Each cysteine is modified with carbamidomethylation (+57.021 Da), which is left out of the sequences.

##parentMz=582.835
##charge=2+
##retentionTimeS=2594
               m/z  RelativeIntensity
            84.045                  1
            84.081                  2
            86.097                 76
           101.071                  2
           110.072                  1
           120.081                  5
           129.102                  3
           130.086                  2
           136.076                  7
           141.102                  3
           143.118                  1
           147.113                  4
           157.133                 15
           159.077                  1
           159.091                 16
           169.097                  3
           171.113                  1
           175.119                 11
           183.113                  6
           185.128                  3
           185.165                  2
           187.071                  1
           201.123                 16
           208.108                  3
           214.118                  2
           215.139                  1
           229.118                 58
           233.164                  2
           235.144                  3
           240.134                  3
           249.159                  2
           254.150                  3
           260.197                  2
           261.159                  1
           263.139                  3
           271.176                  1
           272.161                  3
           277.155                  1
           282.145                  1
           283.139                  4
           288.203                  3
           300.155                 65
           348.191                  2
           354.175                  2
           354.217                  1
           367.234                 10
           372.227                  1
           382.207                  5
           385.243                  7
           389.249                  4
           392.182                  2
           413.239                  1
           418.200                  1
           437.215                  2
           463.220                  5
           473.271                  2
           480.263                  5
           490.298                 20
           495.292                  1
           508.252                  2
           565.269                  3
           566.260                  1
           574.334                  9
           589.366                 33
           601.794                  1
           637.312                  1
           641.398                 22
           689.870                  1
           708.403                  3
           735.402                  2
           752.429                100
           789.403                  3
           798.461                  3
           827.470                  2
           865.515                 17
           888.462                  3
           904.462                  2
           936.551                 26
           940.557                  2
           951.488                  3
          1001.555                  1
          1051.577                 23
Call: IDAIYVTTLR, probability 99%
Monoisotopic mass: 1163.6550 Da | Protein: Phosphoglycerate mutase (RAM_31260, A0A9R0P1P7) | Location: 72-81 | Precursor neutral mass: 1163.655 Da | Order not fixed by the main ion series: none
Fragment matches: 752.43 is y6, 86.10 is Imm-L/I, 300.16 is b3, 229.12 is b2, 589.37 is y5, 936.55 is y8, 1051.58 is y9, 490.30 is y4, 865.52 is y7, 201.12 is a2, 157.13 is internal AI-CO, 175.12 is y1, 385.24 is a4, 136.08 is Imm-Y, 463.22 is internal DAIY, 389.25 is y3, 272.16 is a3, 185.13 is internal AI, 235.14 is internal YV-CO, 288.20 is y2, 263.14 is internal YV, 249.16 is internal IY-CO, 348.19 is internal AIY, 473.27 is y4-NH3, 735.40 is y6-NH3, 187.07 is internal DA, 277.16 is internal IY, 159.08 is internal DA-CO, 372.23 is y3-NH3, 413.24 is b4, 215.14 is internal TL, 282.15 is b3-H2O, 271.18 is y2-NH3

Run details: Source organism: Amycolatopsis mediterranei S699. Enzymatic digestion was performed using trypsin. The peptides were measured on Q Exactive.